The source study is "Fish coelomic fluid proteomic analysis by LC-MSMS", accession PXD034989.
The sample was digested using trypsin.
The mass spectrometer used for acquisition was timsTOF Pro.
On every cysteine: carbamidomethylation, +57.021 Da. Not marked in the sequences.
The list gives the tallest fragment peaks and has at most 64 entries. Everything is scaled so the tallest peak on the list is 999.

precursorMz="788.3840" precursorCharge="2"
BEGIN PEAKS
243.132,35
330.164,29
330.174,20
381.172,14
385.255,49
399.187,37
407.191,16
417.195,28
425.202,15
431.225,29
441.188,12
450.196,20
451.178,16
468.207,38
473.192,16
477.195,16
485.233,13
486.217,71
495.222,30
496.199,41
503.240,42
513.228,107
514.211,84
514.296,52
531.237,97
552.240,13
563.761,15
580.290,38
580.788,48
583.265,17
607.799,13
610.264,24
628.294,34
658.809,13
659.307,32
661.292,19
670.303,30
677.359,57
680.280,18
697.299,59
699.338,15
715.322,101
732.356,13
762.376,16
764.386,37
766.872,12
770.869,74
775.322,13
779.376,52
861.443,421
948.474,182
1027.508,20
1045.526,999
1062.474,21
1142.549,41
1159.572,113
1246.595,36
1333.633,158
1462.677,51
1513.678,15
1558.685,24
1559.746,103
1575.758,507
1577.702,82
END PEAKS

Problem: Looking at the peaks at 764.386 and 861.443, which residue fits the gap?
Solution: Measured gap 97.057 versus residue mass 97.053: a match to proline (P).

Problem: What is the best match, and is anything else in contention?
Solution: LESSNPSPSYEPLR, probability 99%

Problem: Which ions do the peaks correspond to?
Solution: y3 (385.255), y4 (514.296), y5 (677.359), y6 (764.386), y7 (861.443), y7++ (431.225), y8 (948.474), y9 (1045.526), y10 (1159.572), y10++ (580.290), y11 (1246.595), y12 (1333.633), y13 (1462.677), b2 (243.132), b3 (330.164), b4 (417.195), b5 (531.237), b6 (628.294), b7 (715.322), b10 (1062.474), y9-H2O (1027.508), y10-NH3 (1142.549), y12-NH3++ (658.809), b4-H2O (399.187), b5-H2O (513.228), b5-NH3 (514.211), a5 (503.240), parent-H2O++ (779.376), parent (1575.758), int(PSYE) (477.195), y10++ isotope (580.788)

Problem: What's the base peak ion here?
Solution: The peak at m/z 1045.526 is the ion y9, which here means the last 9 residues (PSPSYEPLR), charge 1+.

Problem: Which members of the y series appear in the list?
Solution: y3, y4, y5, y6, y7, y8, y9, y10, y11, y12 and y13.

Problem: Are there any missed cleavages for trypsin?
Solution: Missed cleavages: none.

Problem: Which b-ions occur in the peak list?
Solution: b2, b3, b4, b5, b6, b7 and b10.